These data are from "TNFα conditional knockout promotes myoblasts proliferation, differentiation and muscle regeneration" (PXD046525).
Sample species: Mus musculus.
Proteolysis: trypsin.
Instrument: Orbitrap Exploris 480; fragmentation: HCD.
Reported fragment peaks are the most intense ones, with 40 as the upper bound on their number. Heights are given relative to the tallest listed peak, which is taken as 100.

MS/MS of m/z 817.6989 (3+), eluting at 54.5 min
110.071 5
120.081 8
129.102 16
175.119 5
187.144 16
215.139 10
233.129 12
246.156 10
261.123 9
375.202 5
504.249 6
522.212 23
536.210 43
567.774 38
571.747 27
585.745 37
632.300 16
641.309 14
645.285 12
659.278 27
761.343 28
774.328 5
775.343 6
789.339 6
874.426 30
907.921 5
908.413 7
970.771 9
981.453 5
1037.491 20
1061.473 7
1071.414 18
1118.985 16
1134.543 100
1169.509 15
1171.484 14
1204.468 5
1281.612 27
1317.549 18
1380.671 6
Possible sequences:
  ITDC[Carbamidomethyl]FHC[Carbamidomethyl]HVFPYLEQEEAR, 0.99
Molecular formula: C108H155N29O33S2 | Monoisotopic mass: 2450.0784 Da | Mass error: -1.4 ppm | Explained intensity: 82% | Bond coverage: 16 of 18 | Source protein: V-type proton ATPase subunit a (Tcirg1, Q91W06) | Precursor neutral mass: 2450.075 Da
Fragment assignments:
mz,ion
1134.54,y9
536.21,b8++
567.77,y9++
585.75,b9++
874.43,y7
761.34,y6
1281.61,y10
659.28,b10++
1037.49,y8
1317.55,b10
1071.41,b8
1118.99,y17++
187.14,a2
632.30,y5
1169.51,y18++
641.31,y10++
233.13,int PY-CO
215.14,b2
246.16,y2
261.12,int PY
120.08,imm F
1061.47,y16++
1380.67,y11
789.34,b12++
375.20,y3
110.07,imm H
907.92,y14++
774.33,b6
981.45,y15++
175.12,y1